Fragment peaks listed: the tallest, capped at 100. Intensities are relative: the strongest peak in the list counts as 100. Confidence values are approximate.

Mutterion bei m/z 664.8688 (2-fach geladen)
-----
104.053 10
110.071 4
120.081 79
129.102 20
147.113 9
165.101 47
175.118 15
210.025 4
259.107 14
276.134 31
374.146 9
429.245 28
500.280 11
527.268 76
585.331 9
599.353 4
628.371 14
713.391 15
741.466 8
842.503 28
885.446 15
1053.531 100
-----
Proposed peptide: MGGQLTIKAPNAK
Chance of being right: 99%
Modified residues: none | Monoisotopic mass: 1327.7282 Da | Error: -3.9 ppm | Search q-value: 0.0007 | Species: Pseudomonas putida | Order taken from the database: G2-Q4, P10-A12
Fragment annotation: 104.053 -> immonium M, 129.102 -> y1-H2O, 147.113 -> y1, 374.146 -> b4, 429.245 -> y4, 500.280 -> y5, 599.353 -> y12 2+, 628.371 -> y6, 741.466 -> y7, 842.503 -> y8

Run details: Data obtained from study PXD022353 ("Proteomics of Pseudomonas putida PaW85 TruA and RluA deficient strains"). The sample under study is from Pseudomonas putida KT2440. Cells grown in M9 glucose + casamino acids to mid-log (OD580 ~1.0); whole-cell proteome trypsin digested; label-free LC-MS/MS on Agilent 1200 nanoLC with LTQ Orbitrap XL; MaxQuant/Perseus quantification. Recorded for this sample: strain: PaW85 (KT2440 isogenic); material: whole cells; genotype: rluA deletion; medium: M9 glucose + casamino acids; time: mid-log phase. Digest: trypsin. Instrument = LTQ Orbitrap XL.